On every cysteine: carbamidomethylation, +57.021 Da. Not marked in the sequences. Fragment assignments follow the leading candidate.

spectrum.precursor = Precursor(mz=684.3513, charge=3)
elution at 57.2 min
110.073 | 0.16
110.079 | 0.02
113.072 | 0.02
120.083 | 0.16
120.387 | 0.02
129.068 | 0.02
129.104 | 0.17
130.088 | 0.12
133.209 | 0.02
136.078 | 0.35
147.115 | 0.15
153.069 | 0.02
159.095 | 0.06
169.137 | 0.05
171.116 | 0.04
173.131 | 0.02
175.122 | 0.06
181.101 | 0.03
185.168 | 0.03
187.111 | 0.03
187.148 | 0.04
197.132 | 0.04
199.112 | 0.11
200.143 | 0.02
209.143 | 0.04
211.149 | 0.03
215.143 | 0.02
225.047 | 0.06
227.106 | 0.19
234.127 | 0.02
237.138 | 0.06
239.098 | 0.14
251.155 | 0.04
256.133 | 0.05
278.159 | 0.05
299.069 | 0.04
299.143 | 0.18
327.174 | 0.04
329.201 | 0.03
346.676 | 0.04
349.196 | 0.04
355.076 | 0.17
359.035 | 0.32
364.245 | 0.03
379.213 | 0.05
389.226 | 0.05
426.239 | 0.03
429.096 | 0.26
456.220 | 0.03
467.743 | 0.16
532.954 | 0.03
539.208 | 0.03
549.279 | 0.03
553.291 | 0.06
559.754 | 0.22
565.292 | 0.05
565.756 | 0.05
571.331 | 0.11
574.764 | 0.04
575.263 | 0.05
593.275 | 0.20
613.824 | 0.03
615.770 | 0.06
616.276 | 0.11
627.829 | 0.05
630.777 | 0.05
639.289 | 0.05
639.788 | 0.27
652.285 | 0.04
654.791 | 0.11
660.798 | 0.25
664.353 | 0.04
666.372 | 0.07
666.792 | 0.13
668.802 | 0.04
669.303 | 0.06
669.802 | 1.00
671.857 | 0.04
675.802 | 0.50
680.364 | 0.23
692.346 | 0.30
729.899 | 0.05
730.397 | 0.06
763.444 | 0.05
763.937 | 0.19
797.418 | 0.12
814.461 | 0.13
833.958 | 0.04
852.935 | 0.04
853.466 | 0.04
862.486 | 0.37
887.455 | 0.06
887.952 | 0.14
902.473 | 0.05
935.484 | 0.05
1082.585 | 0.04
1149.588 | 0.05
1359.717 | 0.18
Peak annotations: 147.115 y1 | 278.159 y2 | 349.196 y3 | 553.291 y5 | 666.372 y6 | 797.418 y7 | 467.743 y8++ | 1359.717 y12 | 680.364 y12++ | 729.899 y13++ | 227.106 b2 | 456.220 b4 | 593.275 b5 | 692.346 b6 | 346.676 b6++ | 627.829 b11++ | 887.455 b16++ | 129.104 y1-H2O | 130.088 y1-NH3 | 575.263 b5-H2O | 199.112 a2 | 664.353 a6 | 389.226 int(LGFA) | 426.239 int(PLSQ) | 110.073 H immonium | 120.083 F immonium | 730.397 y13++ isotope
Best hit: PETQHVPLSQHMLGFAMK
Match confidence: almost certain
PTMs: none | Elemental formula: C91H143N25O25S2 | Calculated monoisotopic mass: 2050.0128 Da | Cleavages seen: 11 of 17 | Source protein: Cytochrome P450 20A1 (CYP20A1, Q6UW02) | Location: 157-174 | Protein's organism: Homo sapiens | Observed mass: 2050.032 Da | Order not fixed by the main ion series: P1-E2, T3-Q4, P7-Q10, G14-F15

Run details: Sample origin: Homo sapiens. Ions fragmented via HCD.